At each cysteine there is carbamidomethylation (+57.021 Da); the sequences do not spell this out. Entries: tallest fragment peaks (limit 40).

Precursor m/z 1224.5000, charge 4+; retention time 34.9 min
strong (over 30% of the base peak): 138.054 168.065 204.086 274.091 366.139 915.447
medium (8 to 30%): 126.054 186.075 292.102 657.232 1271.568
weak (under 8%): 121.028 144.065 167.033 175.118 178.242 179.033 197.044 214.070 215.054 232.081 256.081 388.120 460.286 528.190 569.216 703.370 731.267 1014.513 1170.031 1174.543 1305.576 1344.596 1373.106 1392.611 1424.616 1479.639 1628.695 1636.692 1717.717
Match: GLTFQQN[Glycan:HexNAc5Hex5Fuc1NeuAc2]ASSMCVPDQDTAIR at M+2 - 90%
Mods: an N-glycan of composition HexNAc5Hex5Fuc1NeuAc2 on N7; Calculated mass: 4891.9779 Da; Bonds covered: 9 of 20; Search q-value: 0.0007; Observed mass: 4893.971 Da (M+2 peak); Order not fixed by the main ion series: G1-A8, P14-D15, Q16-D17, T18-I20
What each peak is:
HexNAc oxonium: 204.09
HexNAc fragment oxonium: 138.05
HexHexNAc oxonium: 366.14
NeuAc-H2O oxonium: 274.09
HexNAc-2H2O oxonium: 168.07
y8: 915.45
HexHexNAcNeuAc oxonium: 657.23
HexNAc-H2O oxonium: 186.08
NeuAc oxonium: 292.10
Y1^2: 1271.57
y6: 703.37
y10: 1174.54
HexNAc fragment oxonium: 144.07
y4: 460.29
y13: 1479.64
y9: 1014.51
Y2^2: 1373.11
y12: 1392.61
Hex2HexNAc oxonium: 528.19
b15: 1636.69
Y0^2: 1170.03
y1: 175.12
y11: 1305.58
b13: 1424.62
Y1+Fuc^2: 1344.60

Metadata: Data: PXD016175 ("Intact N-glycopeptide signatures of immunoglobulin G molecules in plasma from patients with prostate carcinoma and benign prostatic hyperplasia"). Experimental condition: organism: Homo sapiens; material: blood plasma, purified IgG; clinical group: benign prostatic hyperplasia; extract: HILIC N-glycopeptide enrichment. Protease used: trypsin. Instrument used: Orbitrap Fusion Lumos. Fragmentation used: HCD.